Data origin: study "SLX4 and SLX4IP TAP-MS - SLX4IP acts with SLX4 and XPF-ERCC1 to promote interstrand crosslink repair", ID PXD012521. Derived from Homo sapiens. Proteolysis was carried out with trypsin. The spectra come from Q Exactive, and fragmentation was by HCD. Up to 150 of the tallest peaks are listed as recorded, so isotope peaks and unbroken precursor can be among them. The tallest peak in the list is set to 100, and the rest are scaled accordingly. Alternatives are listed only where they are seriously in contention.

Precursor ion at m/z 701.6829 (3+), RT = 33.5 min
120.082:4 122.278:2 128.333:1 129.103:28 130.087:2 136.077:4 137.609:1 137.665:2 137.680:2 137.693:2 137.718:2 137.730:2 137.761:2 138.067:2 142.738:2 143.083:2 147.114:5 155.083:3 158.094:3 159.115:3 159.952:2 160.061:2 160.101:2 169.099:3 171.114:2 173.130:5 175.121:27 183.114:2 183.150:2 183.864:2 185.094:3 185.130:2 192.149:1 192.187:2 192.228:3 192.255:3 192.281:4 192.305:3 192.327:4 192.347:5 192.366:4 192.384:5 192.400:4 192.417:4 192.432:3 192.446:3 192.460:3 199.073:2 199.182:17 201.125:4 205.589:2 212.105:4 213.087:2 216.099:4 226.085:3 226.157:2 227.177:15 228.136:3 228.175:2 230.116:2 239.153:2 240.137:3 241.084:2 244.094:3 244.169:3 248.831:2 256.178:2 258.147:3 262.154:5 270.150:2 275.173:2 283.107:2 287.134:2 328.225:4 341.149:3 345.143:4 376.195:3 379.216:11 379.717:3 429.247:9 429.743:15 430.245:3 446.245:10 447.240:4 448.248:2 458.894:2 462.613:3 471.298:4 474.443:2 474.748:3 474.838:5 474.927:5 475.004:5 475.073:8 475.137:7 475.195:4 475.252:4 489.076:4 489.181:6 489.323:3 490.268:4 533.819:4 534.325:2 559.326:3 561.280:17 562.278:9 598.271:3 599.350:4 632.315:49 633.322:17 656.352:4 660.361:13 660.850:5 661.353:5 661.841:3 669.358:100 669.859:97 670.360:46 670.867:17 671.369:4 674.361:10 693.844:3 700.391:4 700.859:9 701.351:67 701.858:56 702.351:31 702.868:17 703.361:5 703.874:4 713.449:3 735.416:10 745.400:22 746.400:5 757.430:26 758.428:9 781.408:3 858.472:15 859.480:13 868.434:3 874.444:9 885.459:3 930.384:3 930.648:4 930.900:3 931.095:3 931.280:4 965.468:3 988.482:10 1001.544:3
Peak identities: 175.121: y1 +R; 262.154: y2 +S; 376.195: y3 +N; 447.240: y4 +A; 561.280: y5 +N; 632.315: y6 +A; 745.400: y7 +I; 874.444: y8 +E; 988.482: y9 +N; 228.175: b2 +KV; 446.245: b3 +W[+31.9898]; 559.326: b4 +L; 674.361: b5 +D; 885.459: b7 +PN; 158.094: y1-NH3; 656.352: b5-H2O; 868.434: b7-NH3; 341.149: internal PNE; 345.143: internal NET; 562.278: y5 isotope; 633.322: y6 isotope; 746.400: y7 isotope
Assignment: KVW[+31.9898]LDPNETNEIANANSR, probability 0.85
Modifications: dioxidation on W3; Mass error: +11.4 ppm; Cleavages seen: 14 of 17; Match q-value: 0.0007; Protein match: Large ribosomal subunit protein eL19 (RPL19, P84098); Position in protein: 21-38; Protein's organism: Homo sapiens